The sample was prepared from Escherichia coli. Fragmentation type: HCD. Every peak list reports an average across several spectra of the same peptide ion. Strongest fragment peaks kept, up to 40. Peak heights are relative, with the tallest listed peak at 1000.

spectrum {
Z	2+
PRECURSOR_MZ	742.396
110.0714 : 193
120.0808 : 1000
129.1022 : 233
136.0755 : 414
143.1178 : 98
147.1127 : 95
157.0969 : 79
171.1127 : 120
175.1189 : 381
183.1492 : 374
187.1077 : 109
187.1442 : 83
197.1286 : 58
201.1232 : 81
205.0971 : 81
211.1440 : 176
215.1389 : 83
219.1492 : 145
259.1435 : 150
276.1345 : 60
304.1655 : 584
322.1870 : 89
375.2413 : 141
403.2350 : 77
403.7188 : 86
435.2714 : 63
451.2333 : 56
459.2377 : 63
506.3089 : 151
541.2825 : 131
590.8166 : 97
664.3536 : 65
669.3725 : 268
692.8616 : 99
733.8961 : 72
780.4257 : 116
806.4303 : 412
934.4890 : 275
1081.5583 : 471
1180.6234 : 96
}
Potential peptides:
- VGFVFQHYALFR: very strong
Elemental formula: C74H102N18O15 | Calculated mass: 1482.7772 Da | Source protein: Sulfate/thiosulfate import ATP-binding protein CysA (cysA, P16676) | Organism: Escherichia coli | Order not fixed by the main ion series: none
Interpreted peaks: imm. H = 110.0714, imm. F = 120.0808, a2 = 129.1022, imm. Y = 136.0755, b2 = 157.0969, y1 = 175.1189, GF internal = 205.0971, FQ internal = 276.1345, b3 = 304.1655, y2 = 322.1870, a4 = 375.2413, b4 = 403.2350, y6 2+ = 403.7188, y3 = 435.2714, GFVF internal = 451.2333, y7-NH3 2+ = 459.2377, y4 = 506.3089, y8 2+ = 541.2825, y9 2+ = 590.8166, y10 2+ = 664.3536, y5 = 669.3725, y11 2+ = 692.8616, y6 = 806.4303, y7 = 934.4890, y8 = 1081.5583, y9 = 1180.6234